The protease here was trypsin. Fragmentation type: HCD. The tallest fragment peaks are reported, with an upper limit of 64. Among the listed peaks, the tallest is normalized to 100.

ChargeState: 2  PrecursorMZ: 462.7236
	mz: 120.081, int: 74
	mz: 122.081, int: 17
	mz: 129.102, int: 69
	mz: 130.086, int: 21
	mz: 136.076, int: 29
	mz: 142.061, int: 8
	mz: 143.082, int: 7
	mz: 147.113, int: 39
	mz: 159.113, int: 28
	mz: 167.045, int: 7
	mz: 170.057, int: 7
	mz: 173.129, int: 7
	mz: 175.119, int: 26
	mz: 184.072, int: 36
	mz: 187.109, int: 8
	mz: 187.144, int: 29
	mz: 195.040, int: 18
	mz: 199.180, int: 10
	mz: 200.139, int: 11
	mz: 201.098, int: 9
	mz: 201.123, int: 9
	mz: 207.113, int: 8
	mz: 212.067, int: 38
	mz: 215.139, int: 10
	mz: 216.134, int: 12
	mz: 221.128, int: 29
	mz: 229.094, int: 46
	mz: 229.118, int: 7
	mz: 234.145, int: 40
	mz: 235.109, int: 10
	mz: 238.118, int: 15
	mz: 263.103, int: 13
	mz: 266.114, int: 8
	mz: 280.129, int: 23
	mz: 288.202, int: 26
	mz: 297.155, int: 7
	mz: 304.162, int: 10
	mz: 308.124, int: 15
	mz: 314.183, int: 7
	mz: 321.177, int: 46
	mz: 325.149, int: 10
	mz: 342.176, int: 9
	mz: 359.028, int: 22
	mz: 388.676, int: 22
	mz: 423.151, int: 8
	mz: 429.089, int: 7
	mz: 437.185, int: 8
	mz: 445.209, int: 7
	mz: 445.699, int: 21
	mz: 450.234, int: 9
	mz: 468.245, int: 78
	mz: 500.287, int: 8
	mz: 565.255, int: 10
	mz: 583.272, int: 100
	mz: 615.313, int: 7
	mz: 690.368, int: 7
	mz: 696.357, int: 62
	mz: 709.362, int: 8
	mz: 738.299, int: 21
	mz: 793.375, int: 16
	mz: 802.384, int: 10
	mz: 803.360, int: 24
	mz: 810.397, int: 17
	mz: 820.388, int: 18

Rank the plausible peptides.
NNLDFSSK (prob. 0.99)

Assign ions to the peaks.
147.113 y1+
234.145 y2+
321.177 y3+
468.245 y4+
583.272 y5+
696.357 y6+
810.397 y7+
229.094 b2+
342.176 b3+
129.102 y1-H2O+
130.086 y1-NH3+
216.134 y2-H2O+
450.234 y4-H2O+
793.375 y7-NH3+
212.067 b2-NH3+
325.149 b3-NH3+
201.098 a2+
314.183 a3+
201.123 int. LD-CO
207.113 int. FS-CO
229.118 int. LD
235.109 int. FS
263.103 int. DF
120.081 imm. F